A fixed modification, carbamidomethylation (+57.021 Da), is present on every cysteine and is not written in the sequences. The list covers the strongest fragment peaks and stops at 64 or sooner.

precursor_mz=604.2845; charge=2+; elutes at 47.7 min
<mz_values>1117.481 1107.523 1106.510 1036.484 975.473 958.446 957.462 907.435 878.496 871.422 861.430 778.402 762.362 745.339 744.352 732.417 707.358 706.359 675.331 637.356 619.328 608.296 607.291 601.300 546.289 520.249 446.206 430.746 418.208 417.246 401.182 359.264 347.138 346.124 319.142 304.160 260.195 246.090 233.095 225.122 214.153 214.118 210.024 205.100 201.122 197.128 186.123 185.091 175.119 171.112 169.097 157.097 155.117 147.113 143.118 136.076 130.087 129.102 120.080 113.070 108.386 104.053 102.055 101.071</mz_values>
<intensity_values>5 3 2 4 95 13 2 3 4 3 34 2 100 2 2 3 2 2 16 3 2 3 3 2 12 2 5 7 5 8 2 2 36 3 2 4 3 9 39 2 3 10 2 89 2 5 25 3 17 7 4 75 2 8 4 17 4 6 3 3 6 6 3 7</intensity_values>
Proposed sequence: TMNVSEEIER - 99%
Mods: none
Calculated monoisotopic mass: 1206.5551 Da
Precursor mass error: -0.5 ppm
Backbone bonds with an ion: 9 of 9
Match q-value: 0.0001
Order not fixed by the main ion series: none
Peak identities: 175.119 [y1], 304.160 [y2], 417.246 [y3], 546.289 [y4], 675.331 [y5], 762.362 [y6], 861.430 [y7], 975.473 [y8], 1106.510 [y9], 233.095 [b2], 347.138 [b3], 446.206 [b4], 744.352 [y6-H2O], 745.339 [y6-NH3], 957.462 [y8-H2O], 958.446 [y8-NH3], 205.100 [a2], 319.142 [a3], 418.208 [a4], 186.123 [internal NV-CO], 214.118 [internal NV], 246.090 [internal MN], 346.124 [internal SEE], 102.055 [imm E], 104.053 [imm M]

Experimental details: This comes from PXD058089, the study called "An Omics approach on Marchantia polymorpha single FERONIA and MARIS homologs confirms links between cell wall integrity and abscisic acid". Taxon: Marchantia polymorpha. Experimental condition: run type: fraction series; material: thallus with rhizoids; pooled conditions: Tak-1, Tak-2, Mpfer-1, Mpmri-1; extract: strong cation exchange fractionation; fraction: SCX fraction 5. enzyme=trypsin. Fragmentation: HCD; instrument: Q Exactive Plus.